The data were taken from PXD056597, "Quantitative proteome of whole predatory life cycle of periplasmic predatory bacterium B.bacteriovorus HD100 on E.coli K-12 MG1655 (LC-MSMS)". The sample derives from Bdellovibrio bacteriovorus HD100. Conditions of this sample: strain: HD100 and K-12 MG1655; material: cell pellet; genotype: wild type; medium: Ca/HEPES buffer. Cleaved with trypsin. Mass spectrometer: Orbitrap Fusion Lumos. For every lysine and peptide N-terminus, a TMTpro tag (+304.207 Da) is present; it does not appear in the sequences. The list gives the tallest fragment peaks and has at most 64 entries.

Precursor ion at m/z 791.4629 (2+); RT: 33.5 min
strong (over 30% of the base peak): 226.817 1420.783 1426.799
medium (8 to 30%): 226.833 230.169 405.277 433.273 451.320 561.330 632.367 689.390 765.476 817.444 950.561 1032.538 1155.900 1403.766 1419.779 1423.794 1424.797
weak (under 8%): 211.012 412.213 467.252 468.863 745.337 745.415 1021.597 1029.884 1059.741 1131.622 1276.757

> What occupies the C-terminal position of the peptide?
It is lysine (K).

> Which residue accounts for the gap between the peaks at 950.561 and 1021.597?
They sit 71.036 apart, and that matches alanine (A) (residue mass 71.037).

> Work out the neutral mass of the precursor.
1580.911 Da, which is the difference m/z − 1.00728 multiplied by 2.

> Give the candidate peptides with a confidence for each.
1. QQAGQSQVK: near certain

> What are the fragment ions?
433.273 is b1; 451.320 is y1; 950.561 is y6; 1032.538 is b7; 561.330 is b2; 632.367 is b3; 765.476 is y4; 817.444 is b5; 405.277 is a1; 689.390 is b4; 1021.597 is y7